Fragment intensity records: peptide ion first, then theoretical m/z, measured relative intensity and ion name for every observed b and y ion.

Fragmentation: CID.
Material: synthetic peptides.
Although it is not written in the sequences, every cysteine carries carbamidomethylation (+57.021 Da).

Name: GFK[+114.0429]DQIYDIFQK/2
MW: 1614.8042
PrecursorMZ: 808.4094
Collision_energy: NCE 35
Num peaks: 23
275.171 70 y2
422.240 579 y3
447.235 490 b3
527.782 20 y8²⁺
535.324 400 y4
562.262 200 b4
585.295 20 y9²⁺
650.351 529 y5
671.327 40 b10²⁺
690.321 150 b5
706.364 999 y10²⁺
735.357 30 b11²⁺
779.899 400 y11²⁺
813.414 190 y6
926.498 360 y7
966.468 290 b7
1054.557 330 y8
1081.495 260 b8
1169.584 829 y9
1194.579 579 b9
1341.647 200 b10
1411.722 20 y10
1469.706 200 b11

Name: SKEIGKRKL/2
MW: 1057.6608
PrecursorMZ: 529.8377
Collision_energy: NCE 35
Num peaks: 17
216.134 220 b2
260.197 70 y2
301.211 20 y5²⁺
345.177 290 b3
357.753 30 y6²⁺
416.298 130 y3
422.274 170 y7²⁺
458.261 210 b4
464.290 999 b8²⁺
486.322 120 y8²⁺
515.282 50 b5
544.393 90 y4
601.414 689 y5
643.377 90 b6
714.498 649 y6
799.478 60 b7
843.541 490 y7

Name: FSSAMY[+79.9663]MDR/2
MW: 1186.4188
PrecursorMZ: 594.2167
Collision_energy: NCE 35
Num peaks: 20
175.119 110 y1
235.108 250 b2
290.146 60 y2
322.140 50 b3
332.612 50 y4²⁺
393.177 120 b4
398.132 210 y5²⁺
421.186 210 y3
433.650 170 y6²⁺
477.166 719 y7²⁺
520.682 220 y8²⁺
524.217 170 b5
664.216 779 y4
767.247 160 b6
795.257 999 y5
866.294 470 y6
898.287 50 b7
953.326 799 y7
1013.314 210 b8
1040.358 170 y8

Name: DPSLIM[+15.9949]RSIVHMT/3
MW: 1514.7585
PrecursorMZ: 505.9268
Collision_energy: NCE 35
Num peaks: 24
213.087 140 b2
251.106 50 y2
300.119 80 b3
344.178 10 y6²⁺
388.165 40 y3
413.203 80 b4
415.215 70 b7²⁺
422.229 120 y7²⁺
458.731 50 b8²⁺
487.233 569 y4
495.747 220 y8²⁺
515.273 80 b9²⁺
526.287 50 b5
552.289 529 y9²⁺
564.808 20 b10²⁺
600.317 70 y5
608.831 360 y10²⁺
633.337 180 b11²⁺
652.347 999 y11²⁺
673.323 30 b6
687.349 30 y6
698.857 70 b12²⁺
700.873 30 y12²⁺
916.456 20 b8

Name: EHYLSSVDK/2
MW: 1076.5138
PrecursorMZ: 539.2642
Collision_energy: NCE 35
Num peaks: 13
262.140 90 y2
267.109 200 b2
268.140 20 y5²⁺
361.208 50 y3
430.172 180 b3
448.240 110 y4
474.743 230 y8²⁺
535.272 40 y5
630.288 20 b5
648.356 430 y6
811.420 999 y7
816.389 20 b7
931.416 60 b8

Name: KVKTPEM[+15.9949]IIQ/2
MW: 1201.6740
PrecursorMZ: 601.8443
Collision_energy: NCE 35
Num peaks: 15
260.160 70 y2
342.208 20 b6²⁺
356.266 20 b3
373.245 80 y3
457.313 40 b4
472.268 20 b8²⁺
488.263 999 y8²⁺
528.810 10 b9²⁺
537.797 20 y9²⁺
746.375 330 y6
830.444 40 b7
943.528 140 b8
975.518 40 y8
1056.612 200 b9
1074.586 30 y9

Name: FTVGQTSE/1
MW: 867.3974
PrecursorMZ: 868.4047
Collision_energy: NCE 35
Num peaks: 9
336.140 110 y3
348.192 10 b3
405.213 40 b4
464.199 110 y4
521.220 350 y5
533.272 519 b5
620.289 999 y6
634.320 609 b6
721.336 430 y7

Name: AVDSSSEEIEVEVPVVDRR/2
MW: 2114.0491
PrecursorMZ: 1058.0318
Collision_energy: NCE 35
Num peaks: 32
331.220 130 y2
373.172 10 b4
446.247 20 y3
534.812 30 y9²⁺
545.315 30 y4
599.333 20 y10²⁺
655.875 70 y11²⁺
676.278 30 b7
720.396 120 y12²⁺
741.437 50 y6
784.918 30 y13²⁺
805.321 60 b8
828.434 60 y14²⁺
840.505 110 y7
871.950 40 y15²⁺
915.466 999 y16²⁺
918.405 60 b9
969.548 70 y8
970.976 20 b18²⁺
972.979 70 y17²⁺
1022.513 70 y18²⁺
1047.448 20 b10
1068.616 30 y9
1146.516 60 b11
1197.659 30 y10
1275.559 60 b12
1310.743 20 y11
1374.627 80 b13
1471.680 10 b14
1570.748 20 b15
1784.844 20 b17
1940.945 30 b18

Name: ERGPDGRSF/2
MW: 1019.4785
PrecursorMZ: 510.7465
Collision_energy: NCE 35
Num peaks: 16
166.086 20 y1
253.118 50 y2
286.151 70 b2
339.664 20 y6²⁺
343.172 20 b3
368.175 20 y7²⁺
384.691 160 b7²⁺
409.219 40 y3
428.207 220 b8²⁺
440.225 10 b4
446.225 799 y8²⁺
466.241 999 y4
555.252 739 b5
581.268 20 y5
678.321 30 y6
735.342 160 y7

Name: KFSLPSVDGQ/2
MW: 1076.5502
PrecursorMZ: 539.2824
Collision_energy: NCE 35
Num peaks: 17
204.098 40 y2
276.171 40 b2
319.125 110 y3
363.203 50 b3
418.193 30 y4
466.248 20 b9²⁺
476.287 969 b4
505.225 60 y5
573.340 50 b5
602.278 999 y6
660.372 70 b6
715.362 80 y7
759.440 360 b7
802.394 30 y8
874.467 140 b8
931.488 130 b9
949.463 20 y9

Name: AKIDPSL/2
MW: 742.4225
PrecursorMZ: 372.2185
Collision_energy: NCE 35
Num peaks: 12
132.102 348 y1
200.139 348 b2
219.134 43 y2
306.671 87 b6²⁺
313.223 174 b3
316.187 782 y3
336.700 87 y6²⁺
428.250 652 b4
431.214 217 y4
525.303 43 b5
544.298 478 y5
612.335 999 b6